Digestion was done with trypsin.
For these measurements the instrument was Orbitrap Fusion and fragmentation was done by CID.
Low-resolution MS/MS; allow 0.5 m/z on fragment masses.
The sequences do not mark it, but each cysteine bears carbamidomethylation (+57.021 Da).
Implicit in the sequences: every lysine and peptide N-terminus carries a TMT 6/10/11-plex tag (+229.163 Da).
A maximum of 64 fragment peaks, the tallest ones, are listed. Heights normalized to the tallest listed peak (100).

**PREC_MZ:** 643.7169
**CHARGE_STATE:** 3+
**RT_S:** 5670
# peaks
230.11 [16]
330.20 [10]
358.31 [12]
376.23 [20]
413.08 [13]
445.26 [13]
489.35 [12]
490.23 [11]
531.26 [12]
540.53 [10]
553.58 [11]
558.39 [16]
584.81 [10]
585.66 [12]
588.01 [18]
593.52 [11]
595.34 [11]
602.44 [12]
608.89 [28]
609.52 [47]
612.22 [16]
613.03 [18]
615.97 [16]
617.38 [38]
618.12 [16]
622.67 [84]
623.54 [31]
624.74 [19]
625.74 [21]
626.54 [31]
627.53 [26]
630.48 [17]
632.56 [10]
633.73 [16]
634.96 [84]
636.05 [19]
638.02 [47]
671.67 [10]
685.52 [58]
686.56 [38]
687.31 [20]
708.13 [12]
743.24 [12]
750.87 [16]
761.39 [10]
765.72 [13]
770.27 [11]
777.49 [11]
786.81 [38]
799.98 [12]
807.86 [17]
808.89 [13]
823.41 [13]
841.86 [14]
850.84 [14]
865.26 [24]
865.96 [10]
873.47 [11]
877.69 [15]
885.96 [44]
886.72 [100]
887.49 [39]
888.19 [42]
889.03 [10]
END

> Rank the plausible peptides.
QSLSPMSQRPVLK, 99%

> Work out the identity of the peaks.
330.20 is a1, 358.31 is b1 or y1-H2O, 376.23 is y1, 445.26 is b2, 489.35 is y2, 558.39 is b3, 622.67 is b9(2+), 638.02 is parent-H2O(3+), 671.67 is b10(2+), 685.52 is y4, 743.24 is y11(2+), 777.49 is b12(2+) or y12-H2O(2+), 786.81 is y12(2+), 873.47 is b6